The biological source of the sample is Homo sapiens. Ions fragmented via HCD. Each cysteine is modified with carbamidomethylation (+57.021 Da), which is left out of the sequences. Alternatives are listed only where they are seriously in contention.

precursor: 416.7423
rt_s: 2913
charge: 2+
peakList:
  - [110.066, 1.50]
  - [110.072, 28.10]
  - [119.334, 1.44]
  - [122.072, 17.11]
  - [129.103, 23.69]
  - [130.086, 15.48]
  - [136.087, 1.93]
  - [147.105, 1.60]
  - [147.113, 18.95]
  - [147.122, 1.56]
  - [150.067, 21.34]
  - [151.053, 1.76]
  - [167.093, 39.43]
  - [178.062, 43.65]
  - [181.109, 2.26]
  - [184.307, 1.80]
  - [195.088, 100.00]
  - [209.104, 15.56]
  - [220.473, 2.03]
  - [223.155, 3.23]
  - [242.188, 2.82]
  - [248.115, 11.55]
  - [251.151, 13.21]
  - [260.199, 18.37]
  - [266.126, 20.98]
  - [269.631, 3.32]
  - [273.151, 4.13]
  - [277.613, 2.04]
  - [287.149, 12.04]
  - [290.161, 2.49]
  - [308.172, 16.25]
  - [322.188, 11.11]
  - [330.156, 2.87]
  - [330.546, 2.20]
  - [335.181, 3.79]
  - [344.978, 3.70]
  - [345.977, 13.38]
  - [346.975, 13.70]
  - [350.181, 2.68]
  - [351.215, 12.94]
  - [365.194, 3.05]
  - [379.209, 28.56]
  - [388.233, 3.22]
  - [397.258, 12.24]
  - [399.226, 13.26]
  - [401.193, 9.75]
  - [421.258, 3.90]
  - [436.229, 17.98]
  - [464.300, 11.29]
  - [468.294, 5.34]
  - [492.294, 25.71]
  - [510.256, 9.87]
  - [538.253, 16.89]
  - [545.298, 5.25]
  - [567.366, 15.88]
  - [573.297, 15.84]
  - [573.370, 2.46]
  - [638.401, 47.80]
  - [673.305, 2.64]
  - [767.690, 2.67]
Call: GHAVAHLK - confident, 99%
Mods: none
Calculated mass: 831.4715 Da
Precursor mass error: -1.8 ppm
Bonds covered: 7 of 7
From protein: Interferon-induced protein with tetratricopeptide repeats 2 (IFIT2, P09913)
Organism: Homo sapiens
Observed mass: 831.470 Da
Marked peaks: [(110.072, "imm. H"), (129.103, "y(1)-H2O"), (130.086, "y(1)-NH3"), (147.113, "y(1)"), (167.093, "a(2)"), (181.109, "internal HA-CO"), (195.088, "b(2)"), (209.104, "internal HA"), (223.155, "internal HL-CO"), (242.188, "y(2)-H2O"), (248.115, "b(3)-H2O"), (251.151, "internal HL"), (260.199, "y(2)"), (266.126, "b(3)"), (287.149, "b(6)²⁺"), (308.172, "internal HAV"), (322.188, "internal AHL"), (365.194, "b(4)"), (379.209, "internal HAVA"), (388.233, "y(7)²⁺"), (397.258, "y(3)"), (421.258, "internal VAHL"), (436.229, "b(5)"), (468.294, "y(4)"), (545.298, "a(6)"), (567.366, "y(5)"), (573.297, "b(6)"), (638.401, "y(6)")]